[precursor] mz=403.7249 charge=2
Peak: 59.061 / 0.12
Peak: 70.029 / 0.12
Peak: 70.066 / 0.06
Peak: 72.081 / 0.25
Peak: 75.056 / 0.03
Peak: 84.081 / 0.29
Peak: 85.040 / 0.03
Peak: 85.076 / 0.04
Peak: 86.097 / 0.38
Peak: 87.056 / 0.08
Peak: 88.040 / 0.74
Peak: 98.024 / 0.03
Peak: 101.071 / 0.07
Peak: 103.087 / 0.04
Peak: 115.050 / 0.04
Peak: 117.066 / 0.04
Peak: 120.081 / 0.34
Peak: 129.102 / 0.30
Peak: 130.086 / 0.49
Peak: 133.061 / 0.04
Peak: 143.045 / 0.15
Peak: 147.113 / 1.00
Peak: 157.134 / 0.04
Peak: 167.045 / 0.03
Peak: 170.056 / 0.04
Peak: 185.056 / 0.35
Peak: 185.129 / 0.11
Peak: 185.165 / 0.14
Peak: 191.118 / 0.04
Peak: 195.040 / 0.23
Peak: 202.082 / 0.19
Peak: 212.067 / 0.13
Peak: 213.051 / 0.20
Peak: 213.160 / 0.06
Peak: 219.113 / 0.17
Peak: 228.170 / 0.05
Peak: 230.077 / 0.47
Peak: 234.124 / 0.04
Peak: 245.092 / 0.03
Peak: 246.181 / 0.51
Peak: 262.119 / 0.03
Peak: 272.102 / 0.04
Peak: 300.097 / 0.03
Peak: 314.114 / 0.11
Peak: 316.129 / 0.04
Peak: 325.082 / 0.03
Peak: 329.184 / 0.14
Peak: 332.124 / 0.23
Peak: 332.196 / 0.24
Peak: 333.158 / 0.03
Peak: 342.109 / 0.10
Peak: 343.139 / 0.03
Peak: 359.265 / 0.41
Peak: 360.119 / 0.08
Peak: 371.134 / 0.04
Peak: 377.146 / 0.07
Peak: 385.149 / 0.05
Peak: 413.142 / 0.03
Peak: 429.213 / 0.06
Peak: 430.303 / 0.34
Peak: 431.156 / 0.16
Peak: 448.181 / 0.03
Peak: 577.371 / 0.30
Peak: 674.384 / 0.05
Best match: DNFALVK
Chance of being right: 0.99
PTMs: none | Formula: C37H59N9O11 | Theoretical neutral mass: 805.4334 Da | Error: +2.3 ppm | Bonds covered: 5 of 6 | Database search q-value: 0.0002 | Source protein: Electron transfer flavoprotein FAD-binding domain protein (etfA, B0MCQ6)
Fragment assignments: 147.113 -> y1 +K | 246.181 -> y2 +V | 359.265 -> y3 +L | 430.303 -> y4 +A | 577.371 -> y5 +F | 230.077 -> b2 +DN | 377.146 -> b3 +F | 448.181 -> b4 +A | 129.102 -> y1-18 | 130.086 -> y1-17 | 228.170 -> y2-18 | 674.384 -> y6-17 | 212.067 -> b2-18 | 213.051 -> b2-17 | 360.119 -> b3-17 | 431.156 -> b4-17 | 88.040 -> a1 | 202.082 -> a2 | 157.134 -> internal-AL-28 | 185.129 -> internal-AL | 185.165 -> internal-LV-28 | 191.118 -> internal-FA-28 | 213.160 -> internal-LV | 219.113 -> internal-FA | 234.124 -> internal-NF-28 | 262.119 -> internal-NF | 332.196 -> internal-FAL | 333.158 -> internal-NFA | 72.081 -> imm(V) | 84.081 -> imm(K-17) | 86.097 -> imm(L/I) | 87.056 -> imm(N) | 120.081 -> imm(F)

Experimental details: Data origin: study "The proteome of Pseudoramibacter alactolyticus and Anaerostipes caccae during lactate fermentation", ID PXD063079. Species listed for the study: Anaerostipes caccae and Pseudoramibacter alactolyticus. Sample conditions: material: cells; time: mid-exponential phase. The proteins were cleaved with trypsin. The measurements used Q Exactive as the mass spectrometer and HCD for fragmentation.